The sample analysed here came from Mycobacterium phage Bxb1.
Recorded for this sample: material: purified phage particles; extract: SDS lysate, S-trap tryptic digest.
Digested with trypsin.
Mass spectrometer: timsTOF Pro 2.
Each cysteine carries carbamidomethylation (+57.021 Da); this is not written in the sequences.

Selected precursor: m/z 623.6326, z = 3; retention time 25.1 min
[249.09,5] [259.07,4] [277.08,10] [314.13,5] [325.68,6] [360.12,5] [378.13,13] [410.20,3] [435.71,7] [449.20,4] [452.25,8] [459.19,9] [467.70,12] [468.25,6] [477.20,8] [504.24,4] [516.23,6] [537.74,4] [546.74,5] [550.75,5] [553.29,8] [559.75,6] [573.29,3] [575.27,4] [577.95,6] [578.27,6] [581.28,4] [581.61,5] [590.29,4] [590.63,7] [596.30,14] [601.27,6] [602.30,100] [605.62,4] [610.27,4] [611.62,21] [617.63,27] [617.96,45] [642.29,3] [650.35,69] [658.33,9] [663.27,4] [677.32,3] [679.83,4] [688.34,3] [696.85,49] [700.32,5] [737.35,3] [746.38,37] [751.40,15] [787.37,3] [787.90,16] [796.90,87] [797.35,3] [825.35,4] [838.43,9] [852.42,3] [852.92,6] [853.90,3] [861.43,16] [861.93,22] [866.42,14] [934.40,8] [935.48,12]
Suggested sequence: M[Oxidation]ETVWRDPSTPTYAAK (prob. 0.99)
PTMs: oxidation on M1
Matched intensity: 82%
Cleavages seen: 12 of 15
Source protein: Portal protein (11, Q9B0B0)
Position in protein: 395-410
Species: Mycobacterium phage
Precursor neutral mass: 1867.876 Da
Stretches of unproven order: Y13-K16
Peak assignments:
452.25 y4
553.29 y5
650.35 y6
325.68 y6(2+)
751.40 y7
838.43 y8
935.48 y9
468.25 y9(2+)
696.85 y12(2+)
746.38 y13(2+)
796.90 y14(2+)
861.43 y15(2+)
277.08 b2
378.13 b3
477.20 b4
663.27 b5
410.20 b6(2+)
934.40 b7
467.70 b7(2+)
516.23 b8(2+)
559.75 b9(2+)
610.27 b10(2+)
688.34 y12-NH3(2+)
787.90 y14-H2O(2+)
852.42 y15-H2O(2+)
852.92 y15-NH3(2+)
259.07 b2-H2O
314.13 b3-CH4SO
360.12 b3-H2O
459.19 b4-H2O
550.75 b9-H2O(2+)
601.27 b10-H2O(2+)
700.32 b12-H2O(2+)
249.09 a2
449.20 a4
602.30 parent-CH4SO(3+)
617.63 parent-H2O(3+)
617.96 parent-NH3(3+)
504.24 PTYAA internal
861.93 y15(2+)+i